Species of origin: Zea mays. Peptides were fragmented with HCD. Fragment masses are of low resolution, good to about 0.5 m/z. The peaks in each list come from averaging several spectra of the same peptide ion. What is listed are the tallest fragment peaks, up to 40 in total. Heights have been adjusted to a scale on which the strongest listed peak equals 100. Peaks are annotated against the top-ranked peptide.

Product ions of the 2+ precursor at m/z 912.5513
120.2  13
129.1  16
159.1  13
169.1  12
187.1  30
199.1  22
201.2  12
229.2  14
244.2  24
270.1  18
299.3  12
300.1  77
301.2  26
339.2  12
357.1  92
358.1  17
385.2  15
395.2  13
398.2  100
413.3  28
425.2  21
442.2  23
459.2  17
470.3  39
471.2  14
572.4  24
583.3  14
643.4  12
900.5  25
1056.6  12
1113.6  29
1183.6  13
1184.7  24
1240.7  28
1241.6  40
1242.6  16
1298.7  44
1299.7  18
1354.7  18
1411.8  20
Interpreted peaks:
y1-H2O 129.1
a2 159.1
b2-H2O 169.1
b2 187.1
y2-NH3 201.2
b3 300.1
a4 385.2
b4-H2O 395.2
b4 413.3
y4-NH3 442.2
y4 459.2
y5 572.4
b6 583.3
y6 643.4
y9 900.5
y11 1056.6
y12 1113.6
y13 1184.7
y14 1241.6
y14 iso1 1242.6
y15 1298.7
y15 iso1 1299.7
y16 1411.8
Putative peptide: SVLILGGAGGVGSLAIQLAK
P(correct): 0.99
PTMs: none; Elemental formula: C82H146N22O24; Calculated mass: 1823.0880 Da; Share of listed intensity explained: 53%; Stretches of unproven order: S1-V2, G10-V11, G12-L14, Q17-K20